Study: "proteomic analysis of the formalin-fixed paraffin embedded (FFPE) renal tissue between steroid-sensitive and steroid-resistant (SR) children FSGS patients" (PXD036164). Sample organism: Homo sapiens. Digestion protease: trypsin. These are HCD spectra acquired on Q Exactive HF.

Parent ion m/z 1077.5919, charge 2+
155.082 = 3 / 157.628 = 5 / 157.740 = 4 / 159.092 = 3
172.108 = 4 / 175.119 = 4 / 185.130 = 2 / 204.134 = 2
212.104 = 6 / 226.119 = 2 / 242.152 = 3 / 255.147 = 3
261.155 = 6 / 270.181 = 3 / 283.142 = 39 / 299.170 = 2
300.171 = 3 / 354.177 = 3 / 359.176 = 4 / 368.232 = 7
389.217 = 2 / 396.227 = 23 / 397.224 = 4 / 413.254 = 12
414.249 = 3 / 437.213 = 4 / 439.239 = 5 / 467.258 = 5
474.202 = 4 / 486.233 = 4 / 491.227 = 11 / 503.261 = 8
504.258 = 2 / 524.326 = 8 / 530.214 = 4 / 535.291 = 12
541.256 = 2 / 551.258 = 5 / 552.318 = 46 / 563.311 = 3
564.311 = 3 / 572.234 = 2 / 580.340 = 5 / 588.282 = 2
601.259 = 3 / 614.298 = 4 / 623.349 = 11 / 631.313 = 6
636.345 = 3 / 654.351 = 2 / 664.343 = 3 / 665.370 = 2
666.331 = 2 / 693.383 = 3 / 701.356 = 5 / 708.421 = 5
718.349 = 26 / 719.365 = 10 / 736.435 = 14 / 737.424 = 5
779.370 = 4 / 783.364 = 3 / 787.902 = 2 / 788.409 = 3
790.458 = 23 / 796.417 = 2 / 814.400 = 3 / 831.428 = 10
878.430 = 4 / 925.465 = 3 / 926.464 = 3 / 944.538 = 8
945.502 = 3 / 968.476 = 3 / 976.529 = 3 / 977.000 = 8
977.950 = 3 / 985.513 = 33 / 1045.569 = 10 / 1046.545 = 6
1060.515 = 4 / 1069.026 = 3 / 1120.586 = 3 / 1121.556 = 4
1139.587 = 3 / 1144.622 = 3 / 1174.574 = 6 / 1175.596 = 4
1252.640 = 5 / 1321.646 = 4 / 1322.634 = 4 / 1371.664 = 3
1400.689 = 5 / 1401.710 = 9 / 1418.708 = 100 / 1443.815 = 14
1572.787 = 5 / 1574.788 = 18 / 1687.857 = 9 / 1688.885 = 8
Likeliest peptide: ALPGQLK(+27.99)PFETLLSQNQGGK, fairly high, 90%
Mods: formylation on K7; Error: +9.8 ppm; Explained intensity: 39%; Backbone bonds with an ion: 12 of 19; Protein: Glutathione S-transferase P (GSTP1, P09211); Residues: 122-141
Annotation: 1418.71 y13; 985.51 y18^2; 718.35 y7; 1574.79 y14; 736.44 b7; 831.43 y8; 1045.57 y10; 1401.71 y13-17; 503.26 y5; 977.00 y18-17^2; 261.16 y3; 631.31 y6; 701.36 y13-17^2; 467.26 b5; 580.34 b6; 486.23 y5-17; 614.30 y6-17; 814.40 y8-17; 976.53 y18-18^2; 563.31 b6-17; 788.41 y14^2 13C; 787.90 y14^2; 389.22 y4; 204.13 y2; 299.17 internal GQL; 185.13 b2